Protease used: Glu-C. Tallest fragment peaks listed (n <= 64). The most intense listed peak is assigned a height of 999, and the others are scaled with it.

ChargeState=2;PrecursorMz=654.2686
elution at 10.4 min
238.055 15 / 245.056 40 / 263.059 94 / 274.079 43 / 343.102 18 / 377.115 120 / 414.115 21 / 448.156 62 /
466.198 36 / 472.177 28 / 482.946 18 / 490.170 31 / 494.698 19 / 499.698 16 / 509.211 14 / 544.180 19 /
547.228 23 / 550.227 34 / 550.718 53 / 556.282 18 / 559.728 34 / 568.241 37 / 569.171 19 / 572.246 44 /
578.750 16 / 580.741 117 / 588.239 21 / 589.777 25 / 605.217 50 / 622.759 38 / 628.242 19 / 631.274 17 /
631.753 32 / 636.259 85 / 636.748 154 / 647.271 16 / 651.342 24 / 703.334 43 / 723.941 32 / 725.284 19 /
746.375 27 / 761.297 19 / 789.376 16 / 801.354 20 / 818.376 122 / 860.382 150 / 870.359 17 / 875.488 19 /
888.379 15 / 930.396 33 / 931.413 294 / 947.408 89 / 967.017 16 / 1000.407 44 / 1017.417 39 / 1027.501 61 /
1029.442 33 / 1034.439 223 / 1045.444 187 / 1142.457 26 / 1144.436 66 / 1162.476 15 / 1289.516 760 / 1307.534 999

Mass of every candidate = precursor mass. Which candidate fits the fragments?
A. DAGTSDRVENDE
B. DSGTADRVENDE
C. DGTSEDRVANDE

The peptide is DGTSEDRVANDE (C). Looking at matched b and y ions, we get 3 for A, 4 for B and 13 for C.

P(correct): 0.99
Fragment ions:
m/z 490.170: b(5)
m/z 509.211: y(9)-NH3 2+
m/z 547.228: y(5)
m/z 559.728: y(10)-NH3 2+
m/z 568.241: y(10) 2+
m/z 580.741: b(11) 2+
m/z 588.239: y(11)-NH3 2+
m/z 605.217: b(6)
m/z 703.334: y(6)
m/z 761.297: b(7)
m/z 818.376: y(7)
m/z 860.382: b(8)
m/z 930.396: y(8)-NH3
m/z 931.413: b(9)
m/z 947.408: y(8)
m/z 1017.417: y(9)-NH3
m/z 1034.439: y(9)
m/z 1045.444: b(10)
m/z 1142.457: b(11)-H2O
m/z 1307.534: p